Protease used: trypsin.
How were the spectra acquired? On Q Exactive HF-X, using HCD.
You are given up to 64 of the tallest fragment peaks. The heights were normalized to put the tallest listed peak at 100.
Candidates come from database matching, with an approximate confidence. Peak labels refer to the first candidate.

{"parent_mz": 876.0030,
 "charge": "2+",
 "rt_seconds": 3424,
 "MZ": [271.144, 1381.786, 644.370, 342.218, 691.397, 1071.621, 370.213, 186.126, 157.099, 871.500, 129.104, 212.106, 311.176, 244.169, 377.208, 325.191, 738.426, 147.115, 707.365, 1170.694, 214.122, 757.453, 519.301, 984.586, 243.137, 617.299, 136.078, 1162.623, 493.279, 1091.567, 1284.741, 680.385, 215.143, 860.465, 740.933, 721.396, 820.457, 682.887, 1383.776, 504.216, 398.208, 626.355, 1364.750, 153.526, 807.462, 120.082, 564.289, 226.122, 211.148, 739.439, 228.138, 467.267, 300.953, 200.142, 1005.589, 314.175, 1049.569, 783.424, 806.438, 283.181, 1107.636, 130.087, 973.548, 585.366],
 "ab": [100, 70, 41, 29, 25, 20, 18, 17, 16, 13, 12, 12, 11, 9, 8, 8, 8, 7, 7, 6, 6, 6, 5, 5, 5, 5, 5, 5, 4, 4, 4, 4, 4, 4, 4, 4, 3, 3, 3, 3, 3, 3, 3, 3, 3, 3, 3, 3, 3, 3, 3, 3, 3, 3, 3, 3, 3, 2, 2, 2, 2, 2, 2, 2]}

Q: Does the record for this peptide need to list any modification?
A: The answer is no.

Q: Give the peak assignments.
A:
| m/z | ion |
|---|---|
| 147.115 | y1 +K |
| 377.208 | y3 +TE |
| 644.370 | y6 +PGI |
| 757.453 | y7 +L |
| 871.500 | y8 +N |
| 984.586 | y9 +I |
| 1071.621 | y10 +S |
| 1170.694 | y11 +V |
| 1284.741 | y12 +N |
| 1381.786 | y13 +P |
| 691.397 | y13++ |
| 740.933 | y14++ +V |
| 157.099 | b2 +GV |
| 271.144 | b3 +N |
| 370.213 | b4 +V |
| 467.267 | b5 +P |
| 680.385 | b7 +NV |
| 1107.636 | b11 |
| 130.087 | y1-NH3 |
| 626.355 | y6-H2O |
| 739.439 | y7-H2O |
| 1364.750 | y13-NH3 |
| 682.887 | y13-NH3++ |
| 564.289 | b6-NH3 |
| 129.104 | a2 |
| 342.218 | a4 |
| 186.126 | VN-CO internal |
| 200.142 | IN-CO internal |
| 211.148 | LP internal |
| 212.106 | PN internal |
| 214.122 | VN internal |
| 215.143 | IT internal |
| 228.138 | IN internal |
| 311.176 | NVP internal |
| 325.191 | NLP internal |
| 398.208 | PNVS internal |

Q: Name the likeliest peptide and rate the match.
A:
1. GVNVPNVSINLPGITEK (99%)

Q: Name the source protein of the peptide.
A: Pyruvate kinase (pyk, A0A2R8A0K1, Carnobacterium divergens), residues 157 to 173 (other genes whose proteins hold it: 1).